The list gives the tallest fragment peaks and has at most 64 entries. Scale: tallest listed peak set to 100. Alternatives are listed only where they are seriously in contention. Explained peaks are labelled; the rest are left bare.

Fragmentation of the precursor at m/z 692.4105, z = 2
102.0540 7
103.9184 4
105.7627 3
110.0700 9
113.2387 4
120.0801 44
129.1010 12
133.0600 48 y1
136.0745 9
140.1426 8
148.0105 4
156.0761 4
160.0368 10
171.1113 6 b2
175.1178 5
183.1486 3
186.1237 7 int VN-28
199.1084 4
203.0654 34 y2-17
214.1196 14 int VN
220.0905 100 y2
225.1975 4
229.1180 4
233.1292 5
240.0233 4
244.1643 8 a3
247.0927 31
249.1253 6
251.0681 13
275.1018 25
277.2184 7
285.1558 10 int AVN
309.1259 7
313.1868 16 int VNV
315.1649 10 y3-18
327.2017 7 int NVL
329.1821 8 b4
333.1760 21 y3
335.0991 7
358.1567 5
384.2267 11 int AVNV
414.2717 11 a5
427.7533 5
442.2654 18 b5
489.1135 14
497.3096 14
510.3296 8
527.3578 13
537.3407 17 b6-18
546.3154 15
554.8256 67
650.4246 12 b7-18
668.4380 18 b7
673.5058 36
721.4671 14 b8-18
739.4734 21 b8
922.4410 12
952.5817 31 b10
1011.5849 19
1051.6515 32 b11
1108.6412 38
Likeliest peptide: LGTGLLLAVNVLSN
Est. probability: 99%
Modifications: none | Elemental formula: C62H110N16O19 | Error: -5.0 ppm | Matched intensity: 49% | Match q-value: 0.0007 | Neutral mass: 1382.806 Da | Specificity: one end was not made by the enzyme

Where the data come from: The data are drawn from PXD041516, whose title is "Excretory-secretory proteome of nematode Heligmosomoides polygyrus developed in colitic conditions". The sample was sourced from Heligmosomoides polygyrus bakeri. Recorded for this sample: material: excretory-secretory products; time: L4 stage (6 days post infection). The proteins were cleaved with trypsin. Spectrometer: LTQ Orbitrap Elite.